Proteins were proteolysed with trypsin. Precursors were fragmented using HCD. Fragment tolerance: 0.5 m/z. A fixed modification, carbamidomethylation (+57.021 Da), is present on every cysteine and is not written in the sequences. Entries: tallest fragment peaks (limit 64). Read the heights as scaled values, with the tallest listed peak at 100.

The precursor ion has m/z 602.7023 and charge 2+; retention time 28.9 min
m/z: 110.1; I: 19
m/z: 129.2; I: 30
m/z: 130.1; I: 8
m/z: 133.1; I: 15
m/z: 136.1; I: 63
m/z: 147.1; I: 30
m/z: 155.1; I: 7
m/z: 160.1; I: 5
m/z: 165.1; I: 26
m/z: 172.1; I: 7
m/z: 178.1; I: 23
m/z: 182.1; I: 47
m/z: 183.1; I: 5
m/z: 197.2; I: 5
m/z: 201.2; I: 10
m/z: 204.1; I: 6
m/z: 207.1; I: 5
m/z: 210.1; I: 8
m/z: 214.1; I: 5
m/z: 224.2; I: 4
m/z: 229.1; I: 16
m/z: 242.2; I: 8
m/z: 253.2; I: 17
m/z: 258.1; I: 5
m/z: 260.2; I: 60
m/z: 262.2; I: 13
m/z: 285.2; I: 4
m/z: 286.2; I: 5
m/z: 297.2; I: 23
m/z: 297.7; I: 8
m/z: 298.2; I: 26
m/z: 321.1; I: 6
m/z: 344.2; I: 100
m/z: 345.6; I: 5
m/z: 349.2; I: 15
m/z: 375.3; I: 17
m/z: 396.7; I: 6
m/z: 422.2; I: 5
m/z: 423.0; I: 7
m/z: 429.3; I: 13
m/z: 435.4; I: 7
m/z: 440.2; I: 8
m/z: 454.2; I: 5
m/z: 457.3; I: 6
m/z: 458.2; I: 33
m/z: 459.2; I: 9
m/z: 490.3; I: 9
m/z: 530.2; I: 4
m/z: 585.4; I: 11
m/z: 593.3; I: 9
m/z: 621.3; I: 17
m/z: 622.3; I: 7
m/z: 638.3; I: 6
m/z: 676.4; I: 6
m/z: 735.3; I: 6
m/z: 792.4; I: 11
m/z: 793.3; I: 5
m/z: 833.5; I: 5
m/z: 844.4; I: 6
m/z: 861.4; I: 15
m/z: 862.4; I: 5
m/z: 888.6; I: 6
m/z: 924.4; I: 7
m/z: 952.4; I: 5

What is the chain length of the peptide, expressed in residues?
Its length is 9 residues.

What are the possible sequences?
HCCYNGCAY
Reliability: firm, 99%

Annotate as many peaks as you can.
| m/z | ion |
|---|---|
| 136.1 | imm. Y |
| 182.1 | y1 |
| 458.2 | b3 |
| 165.1 | y1-NH3 |
| 298.2 | b2 |
| 621.3 | b4 |
| 253.2 | y2 |
| 792.4 | b6 |
| 459.2 | b3 isotope |
| 440.2 | b3-H2O |
| 622.3 | b4 isotope |
| 924.4 | a7 |
| 735.3 | b5 |
| 952.4 | b7 |
| 793.3 | b6 isotope |

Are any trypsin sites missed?
Missed cleavages: none.

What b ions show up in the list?
b2, b3, b4, b5, b6 and b7.